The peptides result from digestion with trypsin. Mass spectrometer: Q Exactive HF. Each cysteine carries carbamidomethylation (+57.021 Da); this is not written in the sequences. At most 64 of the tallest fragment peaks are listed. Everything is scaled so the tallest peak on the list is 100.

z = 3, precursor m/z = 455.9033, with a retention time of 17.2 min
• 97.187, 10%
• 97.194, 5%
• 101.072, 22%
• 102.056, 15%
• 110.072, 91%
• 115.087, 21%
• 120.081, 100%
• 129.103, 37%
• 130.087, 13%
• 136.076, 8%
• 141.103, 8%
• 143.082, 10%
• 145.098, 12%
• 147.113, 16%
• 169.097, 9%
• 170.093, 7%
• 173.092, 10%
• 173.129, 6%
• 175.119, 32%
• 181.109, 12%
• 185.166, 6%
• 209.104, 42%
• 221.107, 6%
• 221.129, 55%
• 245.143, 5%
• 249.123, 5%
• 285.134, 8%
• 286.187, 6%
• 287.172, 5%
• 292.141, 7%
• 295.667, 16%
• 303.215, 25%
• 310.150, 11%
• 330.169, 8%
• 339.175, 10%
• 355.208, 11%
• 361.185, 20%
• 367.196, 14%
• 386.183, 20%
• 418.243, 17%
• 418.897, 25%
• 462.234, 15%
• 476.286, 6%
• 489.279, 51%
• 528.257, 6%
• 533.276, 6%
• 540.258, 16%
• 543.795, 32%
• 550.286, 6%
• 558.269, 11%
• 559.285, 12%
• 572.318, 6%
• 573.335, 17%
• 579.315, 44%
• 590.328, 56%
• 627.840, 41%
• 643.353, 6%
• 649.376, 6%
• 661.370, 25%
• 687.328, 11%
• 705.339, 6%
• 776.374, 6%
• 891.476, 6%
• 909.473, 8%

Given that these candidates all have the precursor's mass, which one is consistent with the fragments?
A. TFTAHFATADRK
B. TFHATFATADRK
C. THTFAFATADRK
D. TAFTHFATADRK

B
b and y ions with a match: 13 for A, 15 for B, 11 for C and 12 for D.

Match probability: 99%
What each peak is: imm(H) at 110.072, imm(F) at 120.081, y1-H2O at 129.103, y1-NH3 at 130.087, int AT-CO at 145.098, y1 at 147.113, int AT at 173.092, int HA-CO at 181.109, int HA at 209.104, a2 at 221.129, y4 2+ at 245.143, b2 at 249.123, int FH at 285.134, y2-NH3 at 286.187, int HAT-H2O at 292.141, y5 2+ at 295.667, y2 at 303.215, int HAT at 310.150, b3 at 386.183, y3 at 418.243, y4 at 489.279, b5-H2O at 540.258, y10-H2O 2+ at 550.286, b5 at 558.269, y10 2+ at 559.285, y5-H2O at 572.318, y5 at 590.328, y6-H2O at 643.353, y6 at 661.370, b6-H2O at 687.328, b6 at 705.339, b7 at 776.374, y8-H2O at 891.476, y8 at 909.473